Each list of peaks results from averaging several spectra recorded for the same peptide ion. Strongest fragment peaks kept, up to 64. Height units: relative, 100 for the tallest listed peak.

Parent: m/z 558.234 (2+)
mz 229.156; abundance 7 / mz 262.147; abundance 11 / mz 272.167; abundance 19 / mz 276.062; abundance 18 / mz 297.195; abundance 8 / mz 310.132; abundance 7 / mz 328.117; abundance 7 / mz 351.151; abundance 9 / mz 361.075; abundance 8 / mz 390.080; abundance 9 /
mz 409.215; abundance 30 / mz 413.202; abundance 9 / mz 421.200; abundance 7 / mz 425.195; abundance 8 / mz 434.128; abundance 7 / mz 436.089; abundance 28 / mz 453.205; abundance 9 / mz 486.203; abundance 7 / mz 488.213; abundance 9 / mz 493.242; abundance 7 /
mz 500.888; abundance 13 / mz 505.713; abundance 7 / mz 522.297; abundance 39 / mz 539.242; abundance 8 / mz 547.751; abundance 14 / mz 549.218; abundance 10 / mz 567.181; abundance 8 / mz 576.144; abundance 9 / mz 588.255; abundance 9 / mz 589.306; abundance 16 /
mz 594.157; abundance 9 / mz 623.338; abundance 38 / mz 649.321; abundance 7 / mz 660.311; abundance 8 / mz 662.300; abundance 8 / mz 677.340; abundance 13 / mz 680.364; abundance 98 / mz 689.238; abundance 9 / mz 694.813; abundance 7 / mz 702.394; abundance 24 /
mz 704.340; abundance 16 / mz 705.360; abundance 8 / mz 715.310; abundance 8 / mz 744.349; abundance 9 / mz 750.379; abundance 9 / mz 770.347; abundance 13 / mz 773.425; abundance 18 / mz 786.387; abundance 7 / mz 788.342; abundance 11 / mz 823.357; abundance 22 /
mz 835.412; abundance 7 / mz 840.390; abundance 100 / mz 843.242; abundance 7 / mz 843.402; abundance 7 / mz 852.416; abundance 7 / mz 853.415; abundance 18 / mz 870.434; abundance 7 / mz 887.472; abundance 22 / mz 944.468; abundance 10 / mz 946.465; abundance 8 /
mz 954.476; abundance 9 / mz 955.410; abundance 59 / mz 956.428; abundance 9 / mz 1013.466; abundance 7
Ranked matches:
  C[Carbamidomethyl]DC[Carbamidomethyl]GTLFSR (0.99)
Modified residues: carbamidomethylation on C1 and carbamidomethylation on C3
Intensity explained: 51%
Cleavages seen: 7 of 8
Order taken from the database: S8-R9
Peak annotations: 262.147 is y2 | 409.215 is y3 | 522.297 is y4 | 623.338 is y5 | 680.364 is y6 | 840.390 is y7 | 955.410 is y8 | 276.062 is b2 | 436.089 is b3 | 594.157 is b5 | 823.357 is y7-NH3 | 576.144 is b5-H2O | 689.238 is b6-H2O | 549.218 is prec-H2O²⁺ | 434.128 is DC[Carbamidomethyl]GT internal | 956.428 is y8 iso1

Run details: The specimen is from Zea mays. MS/MS fragmentation: CID.